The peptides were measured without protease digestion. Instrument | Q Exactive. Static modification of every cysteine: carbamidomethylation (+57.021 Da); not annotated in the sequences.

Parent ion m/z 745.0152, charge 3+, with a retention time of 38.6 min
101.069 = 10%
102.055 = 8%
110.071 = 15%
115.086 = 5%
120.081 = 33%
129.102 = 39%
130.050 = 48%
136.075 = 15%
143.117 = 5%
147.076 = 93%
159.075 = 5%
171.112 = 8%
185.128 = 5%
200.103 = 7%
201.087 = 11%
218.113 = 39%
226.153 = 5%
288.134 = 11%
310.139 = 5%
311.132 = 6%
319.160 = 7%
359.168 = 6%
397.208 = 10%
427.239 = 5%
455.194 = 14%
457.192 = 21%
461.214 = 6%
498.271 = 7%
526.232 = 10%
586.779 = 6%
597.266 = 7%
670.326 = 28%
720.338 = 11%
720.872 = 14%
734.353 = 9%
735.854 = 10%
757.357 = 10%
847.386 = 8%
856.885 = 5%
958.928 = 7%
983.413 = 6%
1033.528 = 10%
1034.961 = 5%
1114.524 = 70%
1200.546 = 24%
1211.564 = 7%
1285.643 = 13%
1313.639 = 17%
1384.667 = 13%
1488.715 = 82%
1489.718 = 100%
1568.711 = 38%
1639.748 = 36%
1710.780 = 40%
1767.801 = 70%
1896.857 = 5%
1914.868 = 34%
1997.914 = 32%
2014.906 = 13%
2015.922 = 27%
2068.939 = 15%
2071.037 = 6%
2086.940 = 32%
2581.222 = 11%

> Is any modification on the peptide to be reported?
No modification to report.

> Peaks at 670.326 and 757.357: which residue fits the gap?
The observed gap, 87.031, agrees with the residue mass of serine (S), 87.032.

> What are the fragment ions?
* 101.069 = imm Q
* 102.055 = imm E
* 120.081 = imm F
* 130.050 = y1-NH3
* 143.117 = internal-VA-CO
* 147.076 = y1
* 171.112 = internal-VA
* 200.103 = y2-H2O
* 201.087 = y2-NH3
* 218.113 = y2
* 310.139 = internal-DPP
* 319.160 = y3
* 427.239 = b4
* 455.194 = internal-PPME
* 498.271 = b5
* 526.232 = internal-PPMEA
* 597.266 = internal-PPMEAA
* 670.326 = b7
* 720.338 = b14^2
* 757.357 = b8
* 847.386 = b17-NH3^2
* 1034.961 = b21-H2O^2
* 1114.524 = b11
* 1211.564 = b12
* 1568.711 = b15
* 1639.748 = b16
* 1710.780 = b17
* 1767.801 = b18
* 1896.857 = b19-H2O
* 1914.868 = b19
* 1997.914 = b20-H2O
* 2015.922 = b20
* 2068.939 = b21-H2O
* 2086.940 = b21

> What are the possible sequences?
RGNVAGDSKNDPPMEAAGFTAQ (99%)

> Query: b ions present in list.
b4, b5, b7, b8, b11, b12, b14, b15, b16, b17, b18, b19, b20 and b21.